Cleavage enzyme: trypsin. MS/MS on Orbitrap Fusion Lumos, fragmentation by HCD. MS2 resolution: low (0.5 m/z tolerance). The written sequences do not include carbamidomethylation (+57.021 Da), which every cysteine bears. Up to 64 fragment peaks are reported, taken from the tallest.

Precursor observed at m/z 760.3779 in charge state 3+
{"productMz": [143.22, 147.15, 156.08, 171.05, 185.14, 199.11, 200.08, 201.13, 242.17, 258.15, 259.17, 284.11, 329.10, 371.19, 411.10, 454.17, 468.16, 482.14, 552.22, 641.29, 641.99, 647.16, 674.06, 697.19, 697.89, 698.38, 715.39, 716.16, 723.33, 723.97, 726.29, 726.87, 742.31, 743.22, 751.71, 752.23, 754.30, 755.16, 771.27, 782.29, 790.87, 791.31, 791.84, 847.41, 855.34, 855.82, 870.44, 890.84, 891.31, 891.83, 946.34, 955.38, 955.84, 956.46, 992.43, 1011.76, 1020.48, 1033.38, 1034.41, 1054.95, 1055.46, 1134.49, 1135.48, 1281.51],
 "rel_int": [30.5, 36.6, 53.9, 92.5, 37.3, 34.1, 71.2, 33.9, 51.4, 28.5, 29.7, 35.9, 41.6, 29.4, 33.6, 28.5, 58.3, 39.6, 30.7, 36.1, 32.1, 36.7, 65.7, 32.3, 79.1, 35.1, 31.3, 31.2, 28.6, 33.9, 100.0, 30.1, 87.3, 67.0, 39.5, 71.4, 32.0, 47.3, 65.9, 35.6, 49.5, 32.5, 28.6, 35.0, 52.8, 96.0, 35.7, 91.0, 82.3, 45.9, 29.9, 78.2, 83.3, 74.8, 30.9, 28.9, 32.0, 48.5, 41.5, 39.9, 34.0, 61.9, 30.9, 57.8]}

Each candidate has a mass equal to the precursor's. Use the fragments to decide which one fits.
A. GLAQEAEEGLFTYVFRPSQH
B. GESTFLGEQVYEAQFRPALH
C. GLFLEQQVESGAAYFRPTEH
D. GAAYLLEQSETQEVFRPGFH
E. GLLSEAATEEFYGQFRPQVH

The answer is A, GLAQEAEEGLFTYVFRPSQH.

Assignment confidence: secure
What each peak is:
156.08,y1
171.05,b2
242.17,b3
284.11,y2
371.19,y3
468.16,y4
641.29,y10^2
697.89,y11^2
726.29,y12^2
755.16,b14^2
771.27,y6
790.87,y13^2
855.82,y14^2
870.44,y7
890.84,y15^2
955.84,y16^2
1033.38,y8
1054.95,y18^2
1134.49,y9
1135.48,y9 isotope
1281.51,y10